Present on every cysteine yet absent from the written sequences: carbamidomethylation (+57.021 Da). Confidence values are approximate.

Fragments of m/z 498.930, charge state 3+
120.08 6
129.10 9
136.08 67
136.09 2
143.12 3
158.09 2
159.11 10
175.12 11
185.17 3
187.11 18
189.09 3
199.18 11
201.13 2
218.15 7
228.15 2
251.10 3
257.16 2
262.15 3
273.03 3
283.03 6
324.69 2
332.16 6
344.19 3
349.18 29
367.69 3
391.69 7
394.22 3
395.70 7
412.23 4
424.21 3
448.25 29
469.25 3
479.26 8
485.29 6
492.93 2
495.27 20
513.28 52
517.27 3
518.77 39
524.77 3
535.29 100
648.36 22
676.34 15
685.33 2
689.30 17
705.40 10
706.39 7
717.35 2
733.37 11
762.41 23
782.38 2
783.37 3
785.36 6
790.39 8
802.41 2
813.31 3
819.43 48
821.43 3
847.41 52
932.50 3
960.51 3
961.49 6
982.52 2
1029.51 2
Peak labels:
136.08  imm(Y)
158.09  y1-17
159.11  SV-28 internal
175.12  y1
187.11  SV internal
189.09  ST internal
201.13  LS internal
228.15  b2
262.15  y2
324.69  y6^2
332.16  y3-17
344.19  y7-18^2
349.18  y3
394.22  b4-18
395.70  b8^2
412.23  b4
424.21  b9^2
448.25  y4
492.93  precursor-18^3
495.27  b5-18
513.28  b5
517.27  y5-18
535.29  y5
676.34  b6
705.40  y7
733.37  b7
762.41  y8
790.39  b8
802.41  y9-17
819.43  y9
847.41  b9
932.50  a10
960.51  b10
1029.51  b11-18
Peptide: RAPSTYGGGLSVSSR
Assignment confidence: 0.99
Chemical formula: C62H103N21O22; Calculated monoisotopic mass: 1493.7587 Da; Share of listed intensity explained: 74%; Protein's organism: Homo sapiens; Observed mass: 1493.768 Da; Order not fixed by the main ion series: R1-A2, P3-S4

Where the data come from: The sample is from Homo sapiens. Fragmentation type: HCD.